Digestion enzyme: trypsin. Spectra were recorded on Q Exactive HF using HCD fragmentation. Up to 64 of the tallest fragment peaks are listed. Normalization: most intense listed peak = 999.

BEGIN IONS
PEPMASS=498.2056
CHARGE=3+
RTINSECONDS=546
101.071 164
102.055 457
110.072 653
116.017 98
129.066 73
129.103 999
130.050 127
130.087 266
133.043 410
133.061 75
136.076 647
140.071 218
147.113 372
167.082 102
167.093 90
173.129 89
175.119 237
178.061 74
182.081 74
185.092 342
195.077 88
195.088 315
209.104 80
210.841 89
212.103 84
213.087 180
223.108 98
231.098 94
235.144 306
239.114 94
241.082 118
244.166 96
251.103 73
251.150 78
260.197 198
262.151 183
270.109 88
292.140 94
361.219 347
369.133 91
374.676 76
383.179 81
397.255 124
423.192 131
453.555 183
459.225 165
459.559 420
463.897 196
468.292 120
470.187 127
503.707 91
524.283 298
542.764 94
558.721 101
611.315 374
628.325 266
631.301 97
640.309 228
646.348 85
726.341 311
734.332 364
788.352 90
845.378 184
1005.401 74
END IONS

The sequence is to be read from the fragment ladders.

The 3+ precursor ion, m/z 498.2056, has neutral mass 1491.595 Da.

Starting from water plus a proton (19.018), the y series reads from the C-terminus:
y1 147.113: +128.095 = K
y2 260.197: +113.084 = L/I
y3 397.255: +137.058 = H
y4 468.292: +71.037 = A
y5 628.325: +160.033 = C(+57.02)
y6 788.352: +160.027 = C(+57.02)
y7 845.378: +57.026 = G
y8 1005.401: +160.023 = C(+57.02)
Whole peptide (MH+) minus the last y ion: 487.20 = an unresolved gap

Reading, N- to C-terminus: <gap 487.20>C[Carbamidomethyl]GC[Carbamidomethyl]C[Carbamidomethyl]AHLK (unresolved stretches are given as masses). L stands for leucine or isoleucine, which have the same mass.

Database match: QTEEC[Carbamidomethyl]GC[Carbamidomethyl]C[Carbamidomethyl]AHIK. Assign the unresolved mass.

The gap of 487.20 is QTEE, calculated 487.191.
Whole peptide: calculated 1491.590 Da, measured 1491.595.

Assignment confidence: 0.99
Ions assigned:
m/z 129.103: y1-H2O
m/z 110.072: imm H
m/z 102.055: imm E
m/z 133.043: imm C(cam)
m/z 147.113: y1
m/z 130.087: y1-NH3
m/z 628.325: y5
m/z 260.197: y2
m/z 845.378: y7
m/z 213.087: b2-NH3
m/z 101.071: a1
m/z 423.192: y7++
m/z 470.187: b4-H2O
m/z 397.255: y3
m/z 468.292: y4
m/z 558.721: y9-H2O++
m/z 369.133: int C[Carbamidomethyl]AH
m/z 788.352: y6
m/z 212.103: b2-H2O
m/z 1005.401: y8